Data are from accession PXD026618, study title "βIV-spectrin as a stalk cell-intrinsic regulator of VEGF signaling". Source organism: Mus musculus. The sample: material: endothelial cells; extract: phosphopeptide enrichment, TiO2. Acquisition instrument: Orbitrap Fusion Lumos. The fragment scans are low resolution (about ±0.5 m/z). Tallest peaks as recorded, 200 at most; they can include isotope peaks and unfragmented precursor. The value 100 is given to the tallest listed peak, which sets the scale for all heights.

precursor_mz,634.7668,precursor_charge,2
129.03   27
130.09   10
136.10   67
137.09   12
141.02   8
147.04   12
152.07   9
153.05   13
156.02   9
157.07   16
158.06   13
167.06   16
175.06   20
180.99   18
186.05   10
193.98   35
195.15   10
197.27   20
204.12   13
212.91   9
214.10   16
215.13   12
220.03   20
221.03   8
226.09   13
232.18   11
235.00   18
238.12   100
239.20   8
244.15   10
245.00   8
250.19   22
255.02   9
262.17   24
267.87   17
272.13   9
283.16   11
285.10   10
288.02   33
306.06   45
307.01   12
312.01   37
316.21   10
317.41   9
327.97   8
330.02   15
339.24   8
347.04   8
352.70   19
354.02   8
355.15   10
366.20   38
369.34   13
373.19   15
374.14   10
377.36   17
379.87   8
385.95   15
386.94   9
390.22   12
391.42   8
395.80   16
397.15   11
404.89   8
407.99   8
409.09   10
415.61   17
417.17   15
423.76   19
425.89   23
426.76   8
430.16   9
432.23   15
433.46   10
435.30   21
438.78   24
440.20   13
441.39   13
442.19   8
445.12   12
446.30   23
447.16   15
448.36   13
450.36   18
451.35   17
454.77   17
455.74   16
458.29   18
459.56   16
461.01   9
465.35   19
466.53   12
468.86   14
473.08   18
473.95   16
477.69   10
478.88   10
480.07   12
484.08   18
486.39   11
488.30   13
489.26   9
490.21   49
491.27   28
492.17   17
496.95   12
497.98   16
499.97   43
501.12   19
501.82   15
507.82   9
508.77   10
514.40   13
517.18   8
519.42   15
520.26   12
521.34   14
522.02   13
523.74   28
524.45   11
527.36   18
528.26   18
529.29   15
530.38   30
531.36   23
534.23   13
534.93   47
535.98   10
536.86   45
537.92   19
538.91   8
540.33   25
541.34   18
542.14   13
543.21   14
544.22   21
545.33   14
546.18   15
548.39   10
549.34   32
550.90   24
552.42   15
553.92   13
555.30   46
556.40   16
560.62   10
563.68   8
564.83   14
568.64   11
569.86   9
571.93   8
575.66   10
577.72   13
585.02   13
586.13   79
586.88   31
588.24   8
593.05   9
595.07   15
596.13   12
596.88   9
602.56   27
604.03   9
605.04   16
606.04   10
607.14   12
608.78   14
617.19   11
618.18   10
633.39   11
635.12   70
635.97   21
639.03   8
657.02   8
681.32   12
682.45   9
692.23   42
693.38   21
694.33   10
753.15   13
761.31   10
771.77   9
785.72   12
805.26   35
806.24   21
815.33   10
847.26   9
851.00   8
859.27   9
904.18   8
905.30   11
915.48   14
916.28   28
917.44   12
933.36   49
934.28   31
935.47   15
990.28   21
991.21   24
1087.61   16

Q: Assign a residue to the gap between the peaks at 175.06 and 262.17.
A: Observed 87.11, residue mass 87.03, matched to serine (S).

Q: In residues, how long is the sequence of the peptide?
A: Length: 11 residues.

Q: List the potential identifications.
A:
1. T(ph)PGQLSDNNSR [99%]

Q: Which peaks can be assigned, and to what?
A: y1 (175.06) | b2-H3PO4 (180.99) | b3-H3PO4 (238.12) | y2 (262.17) | b4-H3PO4 (366.20) | y4 (490.21) | precursor-H3PO4(2+) (586.13) | y5-NH3 (588.24) | b7-H3PO4 (681.32) | y6 (692.23) | y6 isotope (693.38) | y7 (805.26) | y7 isotope (806.24) | y8 (933.36) | y8 isotope (934.28) | y9 or b9-NH3 (990.28)

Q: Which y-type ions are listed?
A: y1, y2, y4, y6, y7 and y8.

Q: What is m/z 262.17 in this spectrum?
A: m/z 262.17 is due to y2, that is, the last 2 residues (SR), charge 1+.

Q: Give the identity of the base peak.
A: The peak at m/z 238.12 is the ion b3-H3PO4, which here means the first 3 residues (TPG), charge 1+ after loss of phosphoric acid.

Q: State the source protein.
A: Vacuolar protein sorting-associated protein 26B (Vps26b, Q8C0E2), residues 325 to 335.